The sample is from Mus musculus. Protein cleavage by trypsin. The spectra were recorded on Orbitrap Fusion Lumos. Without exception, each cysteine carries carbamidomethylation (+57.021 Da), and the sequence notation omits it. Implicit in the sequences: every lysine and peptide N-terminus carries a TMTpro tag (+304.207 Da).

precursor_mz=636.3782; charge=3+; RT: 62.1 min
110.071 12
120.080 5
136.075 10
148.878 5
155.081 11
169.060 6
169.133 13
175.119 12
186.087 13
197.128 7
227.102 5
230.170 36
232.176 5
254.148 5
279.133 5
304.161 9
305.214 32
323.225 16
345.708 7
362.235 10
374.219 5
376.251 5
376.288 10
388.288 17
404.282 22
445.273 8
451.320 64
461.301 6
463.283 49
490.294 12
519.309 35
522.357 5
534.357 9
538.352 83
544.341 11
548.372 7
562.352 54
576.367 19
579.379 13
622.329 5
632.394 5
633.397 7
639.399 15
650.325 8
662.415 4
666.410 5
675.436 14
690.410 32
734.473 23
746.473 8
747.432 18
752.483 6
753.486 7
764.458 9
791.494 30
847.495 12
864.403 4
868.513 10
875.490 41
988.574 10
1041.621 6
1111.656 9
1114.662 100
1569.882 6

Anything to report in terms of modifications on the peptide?
None to report.

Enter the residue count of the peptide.
Number of residues: 13.

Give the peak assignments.
internal GP (155.081), internal PV-CO (169.133), internal QG (186.087), internal PV (197.128), internal GPV (254.148), intact tag (305.214), b1 (362.235), b2-H2O (445.273), y1 (451.320), b2 (463.283), a3 (534.357), y2 (538.352), b3-H2O (544.341), b3 (562.352), a4 (662.415), b4 (690.410), y4 (734.473), b5 (747.432), y5 (791.494), a6 (847.495), b6 (875.490), b7 (988.574)

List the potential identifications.
GTVQGQLQGPVSK
Match confidence: 99%
Runners-up: none in contention

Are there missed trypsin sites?
The peptide contains none.

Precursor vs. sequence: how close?
The theoretical value, m/z 636.3784, yields a relative error of -0.3 ppm.

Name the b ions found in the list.
b1, b2, b3, b4, b5, b6 and b7.

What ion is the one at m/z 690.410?
The annotation at m/z 690.410 is b4, which stands for the first 4 residues (GTVQ), charge 1+.